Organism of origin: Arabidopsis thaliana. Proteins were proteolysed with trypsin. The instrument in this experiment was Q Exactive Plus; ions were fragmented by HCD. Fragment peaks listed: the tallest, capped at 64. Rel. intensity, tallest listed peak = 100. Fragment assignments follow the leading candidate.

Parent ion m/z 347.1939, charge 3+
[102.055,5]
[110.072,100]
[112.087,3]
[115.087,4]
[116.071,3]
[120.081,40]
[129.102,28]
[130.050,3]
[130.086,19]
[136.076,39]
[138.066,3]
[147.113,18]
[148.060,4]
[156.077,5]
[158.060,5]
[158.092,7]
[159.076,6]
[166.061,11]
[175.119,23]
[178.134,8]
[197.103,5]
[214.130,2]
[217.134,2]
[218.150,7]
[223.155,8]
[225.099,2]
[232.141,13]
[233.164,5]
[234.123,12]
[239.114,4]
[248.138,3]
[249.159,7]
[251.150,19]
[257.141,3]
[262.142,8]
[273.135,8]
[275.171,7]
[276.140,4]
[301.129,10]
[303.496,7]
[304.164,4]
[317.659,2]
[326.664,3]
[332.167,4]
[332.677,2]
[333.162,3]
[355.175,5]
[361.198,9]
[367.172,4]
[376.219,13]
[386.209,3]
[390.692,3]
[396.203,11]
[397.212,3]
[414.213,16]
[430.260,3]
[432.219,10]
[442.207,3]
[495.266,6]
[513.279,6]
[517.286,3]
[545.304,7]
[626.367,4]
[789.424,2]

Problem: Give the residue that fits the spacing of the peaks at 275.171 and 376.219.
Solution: For a gap of 101.048, the match is threonine (T), with residue mass 101.048.

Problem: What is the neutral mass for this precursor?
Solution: 1038.560 Da, where the mass equals 3 times (m/z − 1.00728).

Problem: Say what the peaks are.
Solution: imm H (110.07), y1-H2O (129.10), y1-NH3 (130.09), imm Y (136.08), y1 (147.11), internal TG (159.08), y2 (218.15), a2 (223.16), internal HT (239.11), y5-H2O 2+ (248.14), b2 (251.15), y5 2+ (257.14), internal HY-CO (273.14), y3 (275.17), internal HY (301.13), internal HTGA (367.17), y4 (376.22), y7-H2O 2+ (386.21), b3-H2O (396.20), b3 (414.21), y5-H2O (495.27), y5 (513.28), y6 (626.37), y7 (789.42)

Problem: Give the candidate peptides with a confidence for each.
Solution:
#1 LHYLHTGAK (confidence 0.99)

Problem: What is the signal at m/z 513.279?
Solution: The ion at m/z 513.279 is y5, corresponding to the last 5 residues (HTGAK), charge 1+.